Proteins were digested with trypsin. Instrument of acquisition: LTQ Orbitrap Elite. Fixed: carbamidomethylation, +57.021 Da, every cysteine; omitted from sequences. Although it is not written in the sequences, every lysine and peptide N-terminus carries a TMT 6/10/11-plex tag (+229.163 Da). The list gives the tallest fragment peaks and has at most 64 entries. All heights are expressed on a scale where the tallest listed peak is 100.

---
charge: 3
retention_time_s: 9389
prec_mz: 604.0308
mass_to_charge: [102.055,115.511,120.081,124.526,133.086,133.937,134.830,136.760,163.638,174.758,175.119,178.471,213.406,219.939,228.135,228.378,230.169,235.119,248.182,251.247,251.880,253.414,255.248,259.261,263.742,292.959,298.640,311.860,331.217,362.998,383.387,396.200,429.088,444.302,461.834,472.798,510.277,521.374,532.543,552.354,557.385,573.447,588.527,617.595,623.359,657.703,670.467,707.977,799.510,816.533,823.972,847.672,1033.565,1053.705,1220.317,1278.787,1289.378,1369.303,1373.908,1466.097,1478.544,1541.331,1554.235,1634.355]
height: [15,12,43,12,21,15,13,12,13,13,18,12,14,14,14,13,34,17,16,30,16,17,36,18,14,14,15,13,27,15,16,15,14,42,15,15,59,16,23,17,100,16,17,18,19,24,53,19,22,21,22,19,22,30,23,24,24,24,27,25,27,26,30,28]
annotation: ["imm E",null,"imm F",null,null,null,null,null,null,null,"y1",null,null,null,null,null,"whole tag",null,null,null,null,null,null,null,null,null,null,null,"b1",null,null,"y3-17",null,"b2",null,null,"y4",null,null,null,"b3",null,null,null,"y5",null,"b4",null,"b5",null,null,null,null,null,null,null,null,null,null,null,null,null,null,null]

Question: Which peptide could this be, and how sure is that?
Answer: TLLLEQFILPHTR (very high)

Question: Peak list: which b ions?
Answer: b1, b2, b3, b4 and b5.

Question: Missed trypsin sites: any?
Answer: No, none.

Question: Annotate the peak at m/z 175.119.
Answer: m/z 175.119 is y1: the last residue (R), charge 1+.

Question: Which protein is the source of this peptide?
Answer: Peroxisomal sarcosine oxidase (A0A3Q2CPC8), residues 32 to 44.